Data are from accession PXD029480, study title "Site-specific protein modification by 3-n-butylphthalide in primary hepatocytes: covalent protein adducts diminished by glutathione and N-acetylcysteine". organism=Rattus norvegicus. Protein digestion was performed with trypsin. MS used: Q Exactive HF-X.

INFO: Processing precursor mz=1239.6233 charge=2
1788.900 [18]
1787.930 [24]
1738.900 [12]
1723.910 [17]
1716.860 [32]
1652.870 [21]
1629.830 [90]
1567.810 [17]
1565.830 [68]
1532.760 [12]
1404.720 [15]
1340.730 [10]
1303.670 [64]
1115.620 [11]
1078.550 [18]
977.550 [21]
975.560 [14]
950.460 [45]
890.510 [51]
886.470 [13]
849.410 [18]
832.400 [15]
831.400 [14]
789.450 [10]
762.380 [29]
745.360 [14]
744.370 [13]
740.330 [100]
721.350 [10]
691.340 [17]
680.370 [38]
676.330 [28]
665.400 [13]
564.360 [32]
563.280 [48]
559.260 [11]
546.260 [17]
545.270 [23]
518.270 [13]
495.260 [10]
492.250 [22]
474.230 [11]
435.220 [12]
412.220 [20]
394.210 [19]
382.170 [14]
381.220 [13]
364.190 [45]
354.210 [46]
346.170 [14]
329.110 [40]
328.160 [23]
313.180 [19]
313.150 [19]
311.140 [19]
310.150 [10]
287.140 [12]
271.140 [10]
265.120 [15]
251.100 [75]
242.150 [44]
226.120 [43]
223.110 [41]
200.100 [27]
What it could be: {"SYLQAQASPGATPQKPLPQSVM(ox)Y": "98%"}
Calculated monoisotopic mass: 2477.2261 Da | Bonds covered: 13 of 22 | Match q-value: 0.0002 | Protein: Peroxisomal acyl-coenzyme A oxidase 2 (Acox2, P97562) | Species: Rattus norvegicus | Neutral mass: 2477.232 Da | Specificity: one end was not made by the enzyme
Peak annotations: 740.330 y(6), 950.460 y(8), 1078.550 y(9), 1303.670 y(11), 1404.720 y(12), 1532.760 y(14), 1629.830 y(15), 1716.860 y(16), 1787.930 y(17), 251.100 b(2), 364.190 b(3), 492.250 b(4), 563.280 b(5), 691.340 b(6), 762.380 b(7), 849.410 b(8), 1738.900 b(17), 265.120 y(2)-CH4SO, 676.330 y(6)-CH4SO, 886.470 y(8)-CH4SO, 1565.830 y(15)-CH4SO, 1652.870 y(16)-CH4SO, 1723.910 y(17)-CH4SO, 346.170 b(3)-H2O, 474.230 b(4)-H2O, 545.270 b(5)-H2O, 546.260 b(5)-NH3, 744.370 b(7)-H2O, 745.360 b(7)-NH3, 831.400 b(8)-H2O, 832.400 b(8)-NH3, 223.110 a(2), 226.120 int PQ, 242.150 int LQ, 271.140 int AQA, 313.150 int PQS, 328.160 int QAQ, 412.220 int PQSV